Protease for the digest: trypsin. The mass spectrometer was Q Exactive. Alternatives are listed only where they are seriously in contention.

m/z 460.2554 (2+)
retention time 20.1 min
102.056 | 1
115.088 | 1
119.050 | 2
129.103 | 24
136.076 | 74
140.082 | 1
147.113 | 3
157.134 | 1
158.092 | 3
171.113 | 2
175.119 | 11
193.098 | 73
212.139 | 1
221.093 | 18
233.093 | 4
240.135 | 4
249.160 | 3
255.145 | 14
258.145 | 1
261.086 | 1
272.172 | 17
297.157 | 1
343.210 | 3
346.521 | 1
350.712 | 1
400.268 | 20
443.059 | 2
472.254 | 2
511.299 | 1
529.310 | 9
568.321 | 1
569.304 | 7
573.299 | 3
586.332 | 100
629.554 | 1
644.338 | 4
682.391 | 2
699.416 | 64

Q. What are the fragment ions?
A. immonium E at 102.056; immonium Y at 136.076; y(1)-NH3+ at 158.092; LG internal at 171.113; y(1)+ at 175.119; a(2)+ at 193.098; b(2)+ at 221.093; EK-H2O internal at 240.135; y(2)-NH3+ at 255.145; EK internal at 258.145; y(2)+ at 272.172; y(3)+ at 400.268; y(4)-H2O+ at 511.299; y(4)+ at 529.310; y(5)-H2O+ at 568.321; y(5)-NH3+ at 569.304; y(5)+ at 586.332; y(6)-NH3+ at 682.391; y(6)+ at 699.416

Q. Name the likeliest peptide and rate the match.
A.
* GYLGEKPR - very high
Probably mixed in: YNATEAPR/2 at m/z 461.23, with y(3)+ at 343.210; y(4)+ at 472.254; y(5)+ at 573.299; y(6)+ at 644.338